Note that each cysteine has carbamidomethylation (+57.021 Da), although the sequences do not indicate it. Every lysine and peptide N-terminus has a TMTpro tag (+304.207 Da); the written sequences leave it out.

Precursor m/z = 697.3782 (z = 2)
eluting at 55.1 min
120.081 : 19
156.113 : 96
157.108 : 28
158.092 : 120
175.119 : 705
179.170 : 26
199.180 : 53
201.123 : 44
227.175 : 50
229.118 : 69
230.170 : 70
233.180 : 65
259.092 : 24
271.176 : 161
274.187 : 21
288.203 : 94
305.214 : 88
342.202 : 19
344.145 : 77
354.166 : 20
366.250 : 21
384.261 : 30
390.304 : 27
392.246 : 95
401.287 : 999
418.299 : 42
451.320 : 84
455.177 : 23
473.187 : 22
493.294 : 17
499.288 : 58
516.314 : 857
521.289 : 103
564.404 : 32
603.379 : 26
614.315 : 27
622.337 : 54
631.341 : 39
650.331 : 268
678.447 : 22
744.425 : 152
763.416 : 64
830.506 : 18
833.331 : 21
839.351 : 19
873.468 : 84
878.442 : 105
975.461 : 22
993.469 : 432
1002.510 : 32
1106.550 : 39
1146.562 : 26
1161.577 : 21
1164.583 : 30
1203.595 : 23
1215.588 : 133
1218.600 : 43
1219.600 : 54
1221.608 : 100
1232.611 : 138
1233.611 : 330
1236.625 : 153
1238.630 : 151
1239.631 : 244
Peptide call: TEDLDDIIR (prob. 85%); else TDELDDIIR (prob. 15%)
Two adjacent residues could be the other way round.
Elemental formula: C53[13C]7H101N13[15N]2O22
Calculated mass: 1392.7421 Da
Precursor error: -0.2 ppm
Intensity explained: 66%
Bonds covered: 6 of 8
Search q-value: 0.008
Precursor neutral mass: 1392.742 Da
Order taken from the database: T1-D3
Peak identities, assuming the first:
120.081 : 19 "none"
156.113 : 96 "none"
157.108 : 28 "y1-H2O"
158.092 : 120 "y1-NH3"
175.119 : 705 "y1"
179.170 : 26 "none"
199.180 : 53 "int II-CO"
201.123 : 44 "int DL-CO"
227.175 : 50 "int II"
229.118 : 69 "int DL"
230.170 : 70 "none"
233.180 : 65 "none"
259.092 : 24 "none"
271.176 : 161 "y2-NH3"
274.187 : 21 "none"
288.203 : 94 "y2"
305.214 : 88 "cleaved tag"
342.202 : 19 "int DII"
344.145 : 77 "int DLD"
354.166 : 20 "none"
366.250 : 21 "none"
384.261 : 30 "y3-NH3"
390.304 : 27 "none"
392.246 : 95 "none"
401.287 : 999 "y3"
418.299 : 42 "none"
451.320 : 84 "none"
455.177 : 23 "none"
473.187 : 22 "int EDLD"
493.294 : 17 "none"
499.288 : 58 "y4-NH3"
516.314 : 857 "y4"
521.289 : 103 "none"
564.404 : 32 "none"
603.379 : 26 "none"
614.315 : 27 "y5-NH3"
622.337 : 54 "a3"
631.341 : 39 "y5"
650.331 : 268 "b3"
678.447 : 22 "none"
744.425 : 152 "y6"
763.416 : 64 "b4"
830.506 : 18 "none"
833.331 : 21 "none"
839.351 : 19 "none"
873.468 : 84 "none"
878.442 : 105 "b5"
975.461 : 22 "b6-H2O"
993.469 : 432 "b6"
1002.510 : 32 "none"
1106.550 : 39 "b7"
1146.562 : 26 "none"
1161.577 : 21 "none"
1164.583 : 30 "none"
1203.595 : 23 "none"
1215.588 : 133 "none"
1218.600 : 43 "none"
1219.600 : 54 "none"
1221.608 : 100 "none"
1232.611 : 138 "none"
1233.611 : 330 "none"
1236.625 : 153 "none"
1238.630 : 151 "none"
1239.631 : 244 "none"

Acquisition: Sample organism: Rattus norvegicus. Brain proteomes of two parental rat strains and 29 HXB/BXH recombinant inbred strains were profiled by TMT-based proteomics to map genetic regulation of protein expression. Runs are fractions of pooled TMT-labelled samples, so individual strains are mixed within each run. Recorded for this sample: material: whole brain. The protein sample was treated with trypsin for digestion. Measured on Orbitrap Fusion (HCD).